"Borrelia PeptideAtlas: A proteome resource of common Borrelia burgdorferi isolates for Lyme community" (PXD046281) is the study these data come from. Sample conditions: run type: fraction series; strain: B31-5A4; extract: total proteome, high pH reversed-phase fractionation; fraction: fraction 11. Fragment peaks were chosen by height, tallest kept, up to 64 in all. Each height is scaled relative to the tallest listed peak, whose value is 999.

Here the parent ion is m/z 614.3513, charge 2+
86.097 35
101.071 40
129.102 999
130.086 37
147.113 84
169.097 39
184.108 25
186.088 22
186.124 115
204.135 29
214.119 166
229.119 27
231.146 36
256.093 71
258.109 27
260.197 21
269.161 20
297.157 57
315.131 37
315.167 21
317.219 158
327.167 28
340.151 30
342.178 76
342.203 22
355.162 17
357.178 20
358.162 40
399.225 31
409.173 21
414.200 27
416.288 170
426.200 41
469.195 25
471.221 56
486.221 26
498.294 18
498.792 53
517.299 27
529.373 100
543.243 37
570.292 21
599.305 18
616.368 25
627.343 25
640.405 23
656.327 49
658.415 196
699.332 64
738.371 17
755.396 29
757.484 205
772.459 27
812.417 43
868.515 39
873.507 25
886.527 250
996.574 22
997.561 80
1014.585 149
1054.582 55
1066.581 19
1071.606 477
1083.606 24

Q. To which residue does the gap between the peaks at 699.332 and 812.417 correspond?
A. The spacing comes out at 113.085. That corresponds to leucine or isoleucine (L/I), residue mass 113.084.

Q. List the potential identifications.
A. {"(ac)-AN(deam)LEN(deam)ILIRK": 0.99}

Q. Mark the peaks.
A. {"y1 +K": 147.113, "y3 +IR": 416.288, "y4 +L": 529.373, "y6 +N(deam)I": 757.484, "y7 +E": 886.527, "b3 +(ac)-AN(deam)L": 342.178, "b4 +E": 471.221, "b6 +N(deam)I": 699.332, "b7 +L": 812.417, "y1-H2O": 129.102, "y1-NH3": 130.086, "y7-H2O": 868.515, "internal N(deam)LE-H2O": 340.151, "internal N(deam)IL": 342.203, "internal N(deam)LE": 358.162, "immonium L/I": 86.097}

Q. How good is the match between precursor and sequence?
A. The calculated m/z equals 614.3508; accordingly, the error equals +0.8 ppm.

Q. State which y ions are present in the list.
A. y1, y3, y4, y6 and y7.

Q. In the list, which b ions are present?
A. b3, b4, b6 and b7.